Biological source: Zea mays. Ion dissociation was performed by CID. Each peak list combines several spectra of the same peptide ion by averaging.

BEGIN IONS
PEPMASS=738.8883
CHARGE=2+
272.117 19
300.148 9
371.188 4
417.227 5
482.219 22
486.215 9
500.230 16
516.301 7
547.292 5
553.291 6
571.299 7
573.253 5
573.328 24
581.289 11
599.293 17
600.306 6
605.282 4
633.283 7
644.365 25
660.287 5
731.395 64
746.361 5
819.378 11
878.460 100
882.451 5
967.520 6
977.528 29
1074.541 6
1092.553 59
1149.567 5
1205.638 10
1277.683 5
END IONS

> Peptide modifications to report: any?
Modifications to report: none.

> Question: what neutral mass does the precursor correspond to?
By the relation M = (m/z − 1.00728) × 2, M is 1475.762 Da.

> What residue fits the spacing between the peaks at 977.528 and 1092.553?
The spacing comes out at 115.025. That corresponds to aspartate (D), residue mass 115.027.

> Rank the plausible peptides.
#1 EAALDVFSAGLLDR (0.99)

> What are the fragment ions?
mz,ion
516.30,y4
573.33,y5
644.37,y6
731.40,y7
878.46,y8
977.53,y9
1092.55,y10
1205.64,y11
272.12,b3
500.23,b5
599.29,b6
746.36,b7
1074.54,b11
482.22,b5-H2O
581.29,b6-H2O
571.30,a6
300.15,internal ALD
371.19,internal AALD
600.31,b6 iso1